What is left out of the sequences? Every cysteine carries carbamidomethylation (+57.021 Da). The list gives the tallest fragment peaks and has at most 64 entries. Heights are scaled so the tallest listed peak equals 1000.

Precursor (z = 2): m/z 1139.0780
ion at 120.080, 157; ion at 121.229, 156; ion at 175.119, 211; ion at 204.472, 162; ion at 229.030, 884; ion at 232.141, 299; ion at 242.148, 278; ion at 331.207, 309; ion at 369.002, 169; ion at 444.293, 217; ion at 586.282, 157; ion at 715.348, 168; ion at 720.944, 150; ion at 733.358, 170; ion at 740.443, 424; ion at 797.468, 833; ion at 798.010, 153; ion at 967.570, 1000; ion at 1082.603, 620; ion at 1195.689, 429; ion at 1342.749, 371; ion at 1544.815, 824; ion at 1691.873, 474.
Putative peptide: LGAESQFSDFLDGLGPAQIVGR
ID confidence: near certain
Formula: C101H157N27O33
Calculated monoisotopic mass: 2276.1437 Da
Precursor mass error: -1.0 ppm
Intensity explained: 81%
Backbone bonds with an ion: 13 of 21
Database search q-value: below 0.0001
Protein match: Regulating synaptic membrane exocytosis protein 3 (RIMS3, Q9UJD0)
Neutral mass: 2276.141 Da
Ion assignments: 967.570 [y(10)], 797.468 [y(8)], 1544.815 [y(15)], 1082.603 [y(11)], 1691.873 [y(16)], 1195.689 [y(12)], 740.443 [y(7)], 1342.749 [y(13)], 331.207 [y(3)], 232.141 [y(2)], 242.148 [b(3)], 444.293 [y(4)], 175.119 [y(1)], 733.358 [b(7)], 715.348 [b(7)-H2O], 120.080 [Imm-F], 586.282 [b(6)]

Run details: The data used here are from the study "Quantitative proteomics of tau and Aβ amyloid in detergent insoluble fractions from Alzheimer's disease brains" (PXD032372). The sample is from Homo sapiens. Sample details: material: frontal cortex; clinical group: Alzheimer's disease. Protein cleavage by trypsin. For these measurements the instrument was Orbitrap Eclipse and fragmentation was done by HCD.